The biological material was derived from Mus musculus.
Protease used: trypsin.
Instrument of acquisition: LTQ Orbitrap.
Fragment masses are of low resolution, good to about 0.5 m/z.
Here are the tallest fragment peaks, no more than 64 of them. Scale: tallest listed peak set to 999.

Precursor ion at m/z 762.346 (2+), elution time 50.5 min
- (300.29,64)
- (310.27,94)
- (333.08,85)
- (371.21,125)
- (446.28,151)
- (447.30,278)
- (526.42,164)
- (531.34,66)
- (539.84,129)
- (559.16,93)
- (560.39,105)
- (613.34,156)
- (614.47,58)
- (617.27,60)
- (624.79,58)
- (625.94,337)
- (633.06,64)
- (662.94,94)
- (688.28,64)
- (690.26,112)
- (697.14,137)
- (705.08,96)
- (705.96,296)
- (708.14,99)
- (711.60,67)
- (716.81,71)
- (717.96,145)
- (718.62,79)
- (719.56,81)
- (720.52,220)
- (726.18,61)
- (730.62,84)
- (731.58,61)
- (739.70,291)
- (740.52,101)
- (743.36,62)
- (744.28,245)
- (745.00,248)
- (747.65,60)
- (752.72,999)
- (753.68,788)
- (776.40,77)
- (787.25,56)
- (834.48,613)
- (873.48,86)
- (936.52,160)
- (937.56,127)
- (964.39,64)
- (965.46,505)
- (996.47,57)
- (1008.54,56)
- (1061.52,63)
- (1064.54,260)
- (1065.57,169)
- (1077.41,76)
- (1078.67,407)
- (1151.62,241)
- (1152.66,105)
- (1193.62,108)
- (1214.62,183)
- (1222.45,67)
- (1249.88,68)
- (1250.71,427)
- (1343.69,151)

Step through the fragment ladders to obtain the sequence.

At charge 2+, a precursor m/z of 762.346 gives a neutral mass of 1522.677 Da.

y ladder (C-terminus first), start = water + proton (19.018):
y2 310.27: +291.25 = possibly C(+57.02) + M, or K/Q + Y
y3 447.30: +137.03 = H
y4 560.39: +113.09 = L/I
y5 720.52: +160.13 = C(+57.02)
y6 834.48: +113.96 = N
y7 965.46: +130.98 = M
y8 1078.67: +113.21 = L/I
y9 1193.62: +114.95 = D
y10 1250.71: +57.09 = G
Gap between the last y ion and the whole peptide (MH+): 272.97 = possibly C(+57.02) + L/I, or S + W

b ions, from the N-terminus, starting at a proton (1.007):
b ion 446.28: +445.27 = an unassigned stretch
b ion 690.26: +243.98 = possibly D + E, or F + P, or L/I + M, or M(+15.99) + P
b ion 964.39: +274.13 = possibly C(+57.02) + N, or H + H
b ion 1077.41: +113.02 = L/I
b ion 1214.62: +137.21 = H
b ion 1343.69: +129.07 = E
What remains between the final b ion and the whole peptide (MH+, less water)? 161.98 = an unassigned stretch

Reading, N- to C-terminus: {272.97}GDLMNC[+57.0215]LHE{161.98} (unresolved stretches are given as masses). Read L as L or I.

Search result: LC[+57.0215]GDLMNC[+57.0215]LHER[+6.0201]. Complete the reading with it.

- LC[+57.0215]: calculated 273.115, observed 272.97
- R[+6.0201]: calculated 162.121, observed 161.98
Peptide mass: 1522.679 Da (calculated).

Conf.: 0.99
Peak annotations: y2+ = 310.27, b4+ = 446.28, y3+ = 447.30, a5+ = 531.34, y8++ = 539.84, y4+ = 560.39, y10++ = 625.94, b6+ = 690.26, y11++ = 705.96, y5+ = 720.52, a7+ = 776.40, y6+ = 834.48, a8+ = 936.52, b8+ = 964.39, y7+ = 965.46, y8-NH3+ = 1061.52, b9+ = 1077.41, y8+ = 1078.67, y9+ = 1193.62, b10+ = 1214.62, y10+ = 1250.71, b11+ = 1343.69